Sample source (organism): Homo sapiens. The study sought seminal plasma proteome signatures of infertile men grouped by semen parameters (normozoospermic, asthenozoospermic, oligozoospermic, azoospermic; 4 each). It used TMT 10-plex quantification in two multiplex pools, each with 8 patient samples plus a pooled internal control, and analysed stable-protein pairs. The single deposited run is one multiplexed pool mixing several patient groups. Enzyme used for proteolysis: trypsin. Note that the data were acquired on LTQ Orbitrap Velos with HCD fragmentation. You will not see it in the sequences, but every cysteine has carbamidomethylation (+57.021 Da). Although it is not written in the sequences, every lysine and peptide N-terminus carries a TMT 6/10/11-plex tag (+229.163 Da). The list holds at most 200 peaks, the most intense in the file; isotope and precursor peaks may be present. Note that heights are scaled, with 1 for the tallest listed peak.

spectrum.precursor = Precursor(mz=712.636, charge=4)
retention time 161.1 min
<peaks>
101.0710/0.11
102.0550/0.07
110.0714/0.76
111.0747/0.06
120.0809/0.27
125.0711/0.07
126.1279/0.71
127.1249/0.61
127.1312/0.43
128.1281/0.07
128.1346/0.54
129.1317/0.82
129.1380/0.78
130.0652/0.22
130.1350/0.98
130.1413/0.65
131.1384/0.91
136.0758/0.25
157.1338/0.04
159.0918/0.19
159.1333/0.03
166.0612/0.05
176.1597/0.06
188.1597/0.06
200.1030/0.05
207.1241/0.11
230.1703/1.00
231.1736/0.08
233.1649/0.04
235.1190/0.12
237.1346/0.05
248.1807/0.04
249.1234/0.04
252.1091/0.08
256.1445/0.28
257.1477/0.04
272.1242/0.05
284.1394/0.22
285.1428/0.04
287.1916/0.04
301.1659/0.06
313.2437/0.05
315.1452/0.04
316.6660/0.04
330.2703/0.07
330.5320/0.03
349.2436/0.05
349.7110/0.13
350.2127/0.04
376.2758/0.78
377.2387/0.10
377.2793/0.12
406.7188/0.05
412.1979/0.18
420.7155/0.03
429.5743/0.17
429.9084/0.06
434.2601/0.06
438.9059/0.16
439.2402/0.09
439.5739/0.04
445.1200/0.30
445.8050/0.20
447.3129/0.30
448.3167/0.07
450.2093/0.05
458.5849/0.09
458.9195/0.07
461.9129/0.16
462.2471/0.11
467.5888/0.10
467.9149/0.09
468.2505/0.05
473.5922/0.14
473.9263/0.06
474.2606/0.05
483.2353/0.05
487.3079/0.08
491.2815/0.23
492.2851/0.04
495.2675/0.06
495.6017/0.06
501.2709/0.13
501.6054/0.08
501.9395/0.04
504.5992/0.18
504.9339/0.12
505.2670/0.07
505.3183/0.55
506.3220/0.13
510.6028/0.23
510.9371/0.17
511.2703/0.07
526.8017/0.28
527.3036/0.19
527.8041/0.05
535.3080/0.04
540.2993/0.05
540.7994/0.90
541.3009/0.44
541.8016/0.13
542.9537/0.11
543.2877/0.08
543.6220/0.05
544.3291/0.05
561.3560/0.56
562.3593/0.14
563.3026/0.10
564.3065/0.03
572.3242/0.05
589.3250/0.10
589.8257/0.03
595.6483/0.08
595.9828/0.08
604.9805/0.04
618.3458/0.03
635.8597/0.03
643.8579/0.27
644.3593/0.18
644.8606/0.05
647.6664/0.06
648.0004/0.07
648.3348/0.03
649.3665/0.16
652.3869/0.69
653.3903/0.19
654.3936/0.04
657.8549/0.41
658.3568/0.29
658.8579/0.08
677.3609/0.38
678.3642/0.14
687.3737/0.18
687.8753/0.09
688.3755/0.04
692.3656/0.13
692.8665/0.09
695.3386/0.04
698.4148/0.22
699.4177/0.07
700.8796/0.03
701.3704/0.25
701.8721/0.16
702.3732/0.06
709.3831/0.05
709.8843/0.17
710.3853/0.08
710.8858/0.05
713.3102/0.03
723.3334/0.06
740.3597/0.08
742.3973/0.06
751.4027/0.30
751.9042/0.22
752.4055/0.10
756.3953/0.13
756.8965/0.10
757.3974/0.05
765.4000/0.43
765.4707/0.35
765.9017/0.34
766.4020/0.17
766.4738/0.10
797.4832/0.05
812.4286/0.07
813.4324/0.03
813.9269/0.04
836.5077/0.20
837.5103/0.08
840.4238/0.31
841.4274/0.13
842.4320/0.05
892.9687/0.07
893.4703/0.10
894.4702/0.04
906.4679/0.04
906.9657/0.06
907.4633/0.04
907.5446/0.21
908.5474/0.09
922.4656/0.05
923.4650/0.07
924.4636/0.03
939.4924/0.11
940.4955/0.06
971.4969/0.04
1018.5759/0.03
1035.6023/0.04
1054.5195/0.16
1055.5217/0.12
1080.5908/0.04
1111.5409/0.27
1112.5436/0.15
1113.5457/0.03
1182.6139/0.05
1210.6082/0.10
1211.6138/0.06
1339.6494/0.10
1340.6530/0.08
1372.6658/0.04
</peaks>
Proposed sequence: GFECKPHSQPWQAALFEK 0.99
Chemical formula: C123[13C]12H202N29[15N]3O33S; Share of listed intensity explained: 64%; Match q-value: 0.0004; Source protein: Kallikrein-11 (KLK11, Q9UBX7); Residues: 57-74; Organism: Homo sapiens; Order not shown by the fragments: none
Ion assignments: 101.07 is immonium Q; 102.06 is immonium E; 110.07 is immonium H; 111.07 is immonium H+i; 120.08 is immonium F; 126.13 is reporter ion; 127.12 is reporter ion; 127.13 is reporter ion; 128.13 is reporter ion; 128.13 is reporter ion; 129.13 is reporter ion; 129.14 is reporter ion; 130.14 is reporter ion; 130.14 is reporter ion; 131.14 is reporter ion; 159.09 is immonium W; 200.10 is int. QA; 207.12 is int. PH-CO; 230.17 is intact tag; 231.17 is intact tag+i; 235.12 is int. PH; 256.14 is int. PW-CO; 257.15 is int. PW-CO+i; 284.14 is int. PW; 285.14 is int. PW+i; 287.19 is b1; 315.15 is int. WQ; 376.28 is y1; 377.28 is y1+i; 412.20 is int. QPW; 434.26 is b2; 438.91 is b7³⁺; 439.24 is b7³⁺+i; 439.57 is b7³⁺+2i; 450.21 is int. PHSQ; 467.91 is b8³⁺; 468.25 is b8³⁺+i; 483.24 is int. PWQA; 487.31 is y2-H2O; 505.32 is y2; 506.32 is y2+i; 510.60 is b9³⁺; 510.94 is b9³⁺+i; 511.27 is b9³⁺+2i; 535.31 is a3; 540.80 is b5²⁺; 541.30 is b5²⁺+i; 541.80 is b5²⁺+2i; 542.95 is b10³⁺; 543.29 is b10³⁺+i; 543.62 is b10³⁺+2i; 563.30 is b3; 564.31 is b3+i; 589.33 is b6²⁺; 589.83 is b6²⁺+i; 604.98 is b11³⁺; 647.67 is b12³⁺; 648.00 is b12³⁺+i; 648.33 is b12³⁺+2i; 652.39 is y3; 653.39 is y3+i; 654.39 is y3+2i; 657.85 is b7²⁺; 658.36 is b7²⁺+i; 658.86 is b7²⁺+2i; 692.37 is b8-H2O²⁺; 692.87 is b8-H2O²⁺+i; 695.34 is a4; 701.37 is b8²⁺; 701.87 is b8²⁺+i; 702.37 is b8²⁺+2i; 723.33 is b4; 752.41 is int. CKPH; 756.40 is b9-H2O²⁺; 756.90 is b9-H2O²⁺+i; 757.40 is b9-H2O²⁺+2i; 765.40 is b9²⁺; 765.47 is y4; 765.90 is b9²⁺+i; 766.40 is b9²⁺+2i; 766.47 is y4+i; 813.93 is b10²⁺; 836.51 is y5; 837.51 is y5+i; 906.97 is b11²⁺; 907.46 is b11²⁺+i; 907.54 is y6; 908.55 is y6+i; 1018.58 is y7-NH3; 1035.60 is y7; 1080.59 is b5